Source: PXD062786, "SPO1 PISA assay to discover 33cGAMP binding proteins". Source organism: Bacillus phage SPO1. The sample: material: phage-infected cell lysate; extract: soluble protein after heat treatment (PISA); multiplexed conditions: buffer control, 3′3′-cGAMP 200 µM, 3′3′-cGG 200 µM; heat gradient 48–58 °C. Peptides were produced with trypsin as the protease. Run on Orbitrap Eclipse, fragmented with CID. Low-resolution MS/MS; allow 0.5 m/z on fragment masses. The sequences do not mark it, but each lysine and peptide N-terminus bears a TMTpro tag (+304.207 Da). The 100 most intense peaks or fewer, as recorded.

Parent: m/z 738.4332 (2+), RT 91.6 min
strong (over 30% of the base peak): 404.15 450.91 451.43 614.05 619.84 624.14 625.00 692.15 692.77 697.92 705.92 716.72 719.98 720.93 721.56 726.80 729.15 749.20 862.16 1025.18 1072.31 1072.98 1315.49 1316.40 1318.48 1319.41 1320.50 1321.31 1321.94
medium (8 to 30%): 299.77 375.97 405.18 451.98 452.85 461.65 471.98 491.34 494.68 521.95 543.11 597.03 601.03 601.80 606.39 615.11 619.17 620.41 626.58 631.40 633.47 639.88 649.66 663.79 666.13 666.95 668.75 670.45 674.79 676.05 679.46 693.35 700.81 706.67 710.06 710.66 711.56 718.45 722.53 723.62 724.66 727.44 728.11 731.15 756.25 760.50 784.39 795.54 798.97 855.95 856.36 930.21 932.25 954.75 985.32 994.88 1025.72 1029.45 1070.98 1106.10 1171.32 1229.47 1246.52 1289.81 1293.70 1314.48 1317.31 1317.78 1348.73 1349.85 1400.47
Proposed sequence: VSEELYK, near certain, 98%
Molecular formula: C55[13C]14H112N10[15N]4O20 | Calculated mass: 1474.8528 Da | Intensity explained: 22% | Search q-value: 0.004 | Measured neutral mass: 1474.852 Da | Cleavage: one end was not made by the enzyme | Order not shown by the fragments: none
Fragment ions:
a1	375.97
b1	404.15
b1 iso1	405.18
y1	450.91
y2	614.05
y2 iso1	615.11
parent-H2O²⁺	729.15
b4-H2O	731.15
b4	749.20
y4	856.36
b5	862.16
y5	985.32
b6	1025.18
y6	1072.31